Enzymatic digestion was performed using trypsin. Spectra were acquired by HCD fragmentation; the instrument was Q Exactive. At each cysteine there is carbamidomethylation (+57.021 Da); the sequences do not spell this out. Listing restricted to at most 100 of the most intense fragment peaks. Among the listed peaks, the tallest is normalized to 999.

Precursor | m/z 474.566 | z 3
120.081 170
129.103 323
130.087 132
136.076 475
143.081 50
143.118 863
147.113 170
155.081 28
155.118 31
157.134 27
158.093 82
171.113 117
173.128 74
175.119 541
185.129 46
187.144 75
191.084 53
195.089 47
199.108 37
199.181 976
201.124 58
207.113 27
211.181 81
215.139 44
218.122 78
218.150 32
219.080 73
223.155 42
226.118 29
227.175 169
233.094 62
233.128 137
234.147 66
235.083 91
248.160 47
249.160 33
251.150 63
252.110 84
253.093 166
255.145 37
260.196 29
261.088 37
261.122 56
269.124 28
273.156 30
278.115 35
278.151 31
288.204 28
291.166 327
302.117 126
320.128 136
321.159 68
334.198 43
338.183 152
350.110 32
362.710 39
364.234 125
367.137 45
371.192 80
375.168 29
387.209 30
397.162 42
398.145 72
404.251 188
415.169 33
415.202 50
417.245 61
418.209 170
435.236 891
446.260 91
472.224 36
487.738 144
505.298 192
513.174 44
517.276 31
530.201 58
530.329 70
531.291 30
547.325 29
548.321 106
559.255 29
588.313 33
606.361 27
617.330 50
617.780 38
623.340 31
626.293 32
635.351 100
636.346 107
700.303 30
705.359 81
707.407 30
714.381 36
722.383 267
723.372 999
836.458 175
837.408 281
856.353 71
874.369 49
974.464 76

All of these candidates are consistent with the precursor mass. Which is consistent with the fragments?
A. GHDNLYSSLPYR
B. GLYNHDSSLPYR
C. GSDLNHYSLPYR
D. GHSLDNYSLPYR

It's B: GLYNHDSSLPYR. Totals of matched b and y ions: 11 for A, 14 for B, 7 for C and 8 for D.

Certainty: high, 99%
Peak identities: 175.119 y1, 338.183 y2, 435.236 y3, 218.122 y3^2, 548.321 y4, 635.351 y5, 722.383 y6, 837.408 y7, 974.464 y8, 487.738 y8^2, 626.293 y10^2, 171.113 b2, 700.303 b6, 874.369 b8, 158.093 y1-17, 321.159 y2-17, 418.209 y3-17, 531.291 y4-17, 705.359 y6-17, 617.780 y10-17^2, 856.353 b8-18, 143.118 a2, 367.137 int NHD, 530.201 int YNHD, 136.076 Y immonium